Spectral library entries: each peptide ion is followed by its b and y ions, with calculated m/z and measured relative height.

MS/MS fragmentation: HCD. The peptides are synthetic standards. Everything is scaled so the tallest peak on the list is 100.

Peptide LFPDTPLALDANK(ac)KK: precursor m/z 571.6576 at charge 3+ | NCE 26
726.906,100(y13++)  620.867,23(y11++)  570.343,17(y10++)  261.160,15(b2)  929.541,10(y8)  678.380,9(y12++)  1139.678,9(y10)  745.420,8(y6)  147.113,6(y1)  858.504,6(y7)
800.441,4(y14++)  630.393,3(y5)  315.700,2(y5++)  373.214,2(y6++)  275.208,1(y2)  429.756,1(y7++)  465.274,1(y8++)

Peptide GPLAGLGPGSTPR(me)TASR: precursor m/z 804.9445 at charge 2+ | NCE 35
155.081,100(b2)  268.166,83(b3)  175.119,67(y1)  1100.581,52(y11)  550.794,51(y11++)  671.365,50(y14++)  396.224,45(b5)  635.847,45(y13++)  434.236,41(y4)  522.283,40(y10++)
339.203,39(b4)  607.336,35(y12++)  509.308,33(b6)  776.434,32(y16++)  333.188,16(y3)  727.907,13(y15++)  1270.686,13(y13)  566.330,11(b7)  1043.559,11(y10)  701.405,10(y6)

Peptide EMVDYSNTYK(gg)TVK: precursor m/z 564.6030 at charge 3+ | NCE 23
666.825,100(y10++)  716.359,58(y11++)  609.312,45(y9++)  527.780,31(y8++)  752.430,13(y5)  589.367,12(y4)  261.090,8(b2)  853.478,8(y6)  147.113,7(y1)  347.229,7(y3)
1054.553,7(y8)  484.264,6(y7++)  427.243,5(y6++)  967.521,5(y7)  376.719,3(y5++)  781.880,3(y12++)  246.181,2(y2)  295.187,1(y4++)  360.159,1(b3)

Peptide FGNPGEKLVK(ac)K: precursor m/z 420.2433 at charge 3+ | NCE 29
470.795,100(y8++)  556.327,19(y10++)  205.097,12(b2)  527.816,10(y9++)  843.530,10(y7)  940.583,9(y8)  317.218,8(y2)  422.269,8(y7++)  657.466,8(y5)  319.140,5(b3)
786.508,5(y6)  147.113,4(y1)  329.237,2(y5++)  393.758,1(y6++)  602.257,1(b6)

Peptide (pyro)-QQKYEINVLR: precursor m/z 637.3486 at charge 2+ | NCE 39
906.504,100(y7)  743.441,92(y6)  614.398,63(y5)  175.119,59(y1)  501.314,39(y4)  531.256,30(b4)  288.203,18(y2)  240.098,14(b2)  1034.599,14(y8)  387.271,11(y3)
660.299,9(b5)  517.803,6(y8++)  368.193,5(b3)  773.383,2(b6)  887.426,2(b7)

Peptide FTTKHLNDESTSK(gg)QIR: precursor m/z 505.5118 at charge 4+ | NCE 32
416.262,100(y3)  288.203,57(y2)  175.119,46(y1)  745.432,38(y5)  658.399,31(y4)  249.123,23(b2)  479.243,19(b8++)  543.764,19(b9++)  587.280,19(b10++)  373.219,16(y5++)
728.409,13(b6)  846.479,13(y6)  933.511,13(y7)  615.325,12(b5)  771.387,12(y12++)  589.294,11(y9++)  681.320,11(b12++)  329.703,10(y4++)  590.975,10(y14+++)  637.804,9(b11++)
646.315,9(y10++)  535.262,8(b13+++)  624.657,8(y15+++)  957.479,7(b8)  1086.521,7(b9)  364.708,6(b6++)  421.730,4(b7++)  423.743,4(y6++)  467.259,4(y7++)  208.634,3(y3++)

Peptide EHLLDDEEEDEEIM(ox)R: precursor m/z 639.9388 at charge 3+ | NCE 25
808.351,100(y6)  981.416,89(b8)  322.154,75(y2)  435.238,74(y3)  564.281,72(y4)  852.373,69(b7)  693.324,54(y5)  723.331,48(b6)  175.119,45(y1)  937.393,45(y7)
608.304,34(b5)  380.193,32(b3)  555.733,26(b9++)  426.690,20(b7++)  1110.459,20(b9)  1225.485,20(b10)  491.212,18(b8++)  493.277,17(b4)

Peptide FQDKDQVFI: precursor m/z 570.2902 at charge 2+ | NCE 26
861.410,100(b7)  279.170,72(y2)  762.342,26(b6)  864.446,25(y7)  1008.479,22(b8)  431.209,21(b7++)  132.102,18(y1)  276.134,18(b2)  381.674,8(b6++)  391.161,4(b3)
634.283,4(b5)  992.505,4(y8)  496.756,3(y8++)  519.256,3(b4)  749.419,3(y6)  378.239,2(y3)

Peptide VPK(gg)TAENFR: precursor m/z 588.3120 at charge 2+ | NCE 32
538.778,100(y8++)  737.358,25(y6)  979.496,13(y7)  636.310,8(y5)  439.266,7(b3)  1076.548,6(y8)  490.251,5(y7++)  175.119,3(y1)  436.230,3(y3)  197.128,2(b2)
565.273,2(y4)  322.187,1(y2)

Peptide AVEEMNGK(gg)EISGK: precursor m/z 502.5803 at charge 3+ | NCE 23
668.314,100(y11++)  171.113,22(b2)  603.793,10(y10++)  539.271,7(y9++)  717.848,7(y12++)  291.166,6(y3)  473.751,5(y8++)  533.293,5(y5)  204.134,3(y2)  404.250,3(y4)
832.452,3(y7)  946.495,3(y8)  147.113,2(y1)  300.155,2(b3)  416.730,2(y7++)  429.198,2(b4)  1077.536,2(y9)  775.431,1(y6)